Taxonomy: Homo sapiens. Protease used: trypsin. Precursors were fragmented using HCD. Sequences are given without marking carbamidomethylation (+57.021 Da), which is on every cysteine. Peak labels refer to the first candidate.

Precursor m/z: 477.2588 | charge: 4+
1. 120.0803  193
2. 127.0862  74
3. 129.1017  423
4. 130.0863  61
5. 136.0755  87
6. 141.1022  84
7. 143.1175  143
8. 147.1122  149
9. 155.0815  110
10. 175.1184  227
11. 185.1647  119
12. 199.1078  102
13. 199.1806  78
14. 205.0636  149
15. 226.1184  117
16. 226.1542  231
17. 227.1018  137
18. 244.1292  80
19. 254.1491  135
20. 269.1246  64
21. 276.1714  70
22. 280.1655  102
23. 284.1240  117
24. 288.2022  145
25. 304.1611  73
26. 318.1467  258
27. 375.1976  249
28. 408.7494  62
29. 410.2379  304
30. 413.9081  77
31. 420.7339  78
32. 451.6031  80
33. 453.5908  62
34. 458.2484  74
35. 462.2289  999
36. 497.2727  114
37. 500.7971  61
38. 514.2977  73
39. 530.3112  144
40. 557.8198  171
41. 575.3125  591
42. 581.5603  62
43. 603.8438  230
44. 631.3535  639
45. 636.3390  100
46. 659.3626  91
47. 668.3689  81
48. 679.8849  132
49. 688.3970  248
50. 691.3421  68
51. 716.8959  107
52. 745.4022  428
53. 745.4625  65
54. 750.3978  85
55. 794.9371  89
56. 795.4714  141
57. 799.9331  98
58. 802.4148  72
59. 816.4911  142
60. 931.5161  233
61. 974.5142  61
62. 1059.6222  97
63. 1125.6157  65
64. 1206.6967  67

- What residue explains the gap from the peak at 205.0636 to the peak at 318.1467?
  gap=113.0831; residue=leucine or isoleucine (L/I); residue mass=113.0841

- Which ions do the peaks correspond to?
  175.1184 y1; 304.1611 y2; 375.1976 y3; 462.2289 y4; 575.3125 y5; 688.3970 y6; 816.4911 y7; 408.7494 y7^2; 931.5161 y8; 1059.6222 y9; 530.3112 y9^2; 603.8438 y10^2; 668.3689 y11^2; 716.8959 y12^2; 745.4022 y13^2; 497.2727 y13^3; 794.9371 y14^2; 205.0636 b2; 318.1467 b3; 659.3626 y11-H2O^2; 254.1491 b3-CH4SO; 410.2379 b5-CH4SO; 127.0862 GP-CO internal; 155.0815 GP internal; 199.1078 PE-CO internal; 227.1018 PE internal; 244.1292 KD internal; 276.1714 FK internal; 284.1240 GPE internal; 120.0803 immonium F

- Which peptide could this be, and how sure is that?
  M[+15.9949]GIVGPEFKDKLLSAER (confidence 99%)

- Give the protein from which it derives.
  Plectin (PLEC, Q15149), residues 4130 to 4146.